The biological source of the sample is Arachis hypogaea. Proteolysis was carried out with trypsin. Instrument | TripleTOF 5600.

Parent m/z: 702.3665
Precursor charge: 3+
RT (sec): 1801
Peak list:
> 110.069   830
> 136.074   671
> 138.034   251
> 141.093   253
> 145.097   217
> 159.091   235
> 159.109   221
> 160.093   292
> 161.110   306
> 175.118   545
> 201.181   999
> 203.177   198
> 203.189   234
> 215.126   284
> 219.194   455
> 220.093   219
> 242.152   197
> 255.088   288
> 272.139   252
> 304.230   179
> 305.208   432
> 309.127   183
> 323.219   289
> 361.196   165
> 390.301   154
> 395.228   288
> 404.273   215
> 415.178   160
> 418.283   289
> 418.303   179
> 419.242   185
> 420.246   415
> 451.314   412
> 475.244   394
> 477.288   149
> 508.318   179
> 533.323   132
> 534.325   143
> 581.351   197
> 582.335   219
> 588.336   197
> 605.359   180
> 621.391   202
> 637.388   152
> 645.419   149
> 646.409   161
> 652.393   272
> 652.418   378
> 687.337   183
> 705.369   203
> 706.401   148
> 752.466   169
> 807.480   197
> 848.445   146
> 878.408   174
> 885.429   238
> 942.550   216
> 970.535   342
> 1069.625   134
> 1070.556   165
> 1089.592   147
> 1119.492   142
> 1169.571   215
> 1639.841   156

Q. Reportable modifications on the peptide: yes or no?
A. Yes, specifically an iTRAQ 8-plex tag on the N-terminus.

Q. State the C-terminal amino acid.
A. Arginine, symbol R.

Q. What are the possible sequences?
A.
  (+304.21)-LYAHFVNAPTPDWNR (99%)

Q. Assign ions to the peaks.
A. 110.069: immonium H | 136.074: immonium Y | 159.091: immonium W | 175.118: y1 | 272.139: y2-NH3 | 390.301: a1 | 395.228: b4++ | 418.303: b1 | 475.244: y3 | 581.351: b2 | 652.393: b3 | 885.429: y7 | 1169.571: y10

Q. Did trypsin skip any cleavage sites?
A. Missed cleavages: none.

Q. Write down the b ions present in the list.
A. b1, b2, b3 and b4.

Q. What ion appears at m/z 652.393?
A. Ion b3 is the peak at m/z 652.393: the first 3 residues (LYA), charge 1+.

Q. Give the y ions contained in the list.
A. y1, y3, y7 and y10.